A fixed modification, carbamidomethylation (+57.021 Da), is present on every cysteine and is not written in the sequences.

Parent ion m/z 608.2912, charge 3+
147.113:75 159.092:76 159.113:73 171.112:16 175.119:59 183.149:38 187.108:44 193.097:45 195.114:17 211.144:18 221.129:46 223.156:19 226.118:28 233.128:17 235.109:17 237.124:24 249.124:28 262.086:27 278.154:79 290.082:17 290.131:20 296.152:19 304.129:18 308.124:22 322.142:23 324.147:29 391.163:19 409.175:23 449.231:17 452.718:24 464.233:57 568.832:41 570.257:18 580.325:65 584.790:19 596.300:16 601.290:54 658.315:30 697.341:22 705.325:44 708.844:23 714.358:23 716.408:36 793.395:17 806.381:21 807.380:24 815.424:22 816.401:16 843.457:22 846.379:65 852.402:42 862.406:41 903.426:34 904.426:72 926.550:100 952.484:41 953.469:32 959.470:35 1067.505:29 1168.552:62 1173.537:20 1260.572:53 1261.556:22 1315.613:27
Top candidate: VSGYTFTDHTIHWMK (99%)
PTMs: none
Molecular formula: C84H119N21O23S
Monoisotopic mass: 1821.8508 Da
Cleavages seen: 12 of 14
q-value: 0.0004
Organism: Mus musculus
Neutral mass: 1821.852 Da
Ion assignments:
278.15: y2
159.09: Imm-W
147.11: y1
159.11: a2
1168.55: y9
464.23: y3
601.29: y4
187.11: b2
862.41: y14 2+
952.48: y7
658.32: y10 2+
1067.51: y8
226.12: b3-H2O
1315.61: y10
409.18: int SGYT
708.84: y11 2+
322.14: int GYT
308.12: int SGY
697.34: y5-NH3
815.42: y6
584.79: y9 2+
304.13: int GYT-H2O

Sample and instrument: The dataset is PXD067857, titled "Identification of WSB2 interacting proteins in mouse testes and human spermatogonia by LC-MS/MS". Organisms in this study: Homo sapiens and Mus musculus. For digestion, trypsin was used. The mass spectrometer used for acquisition was Orbitrap Fusion Lumos. Fragment peaks have been charge-reduced to 1+ wherever their charge could be determined.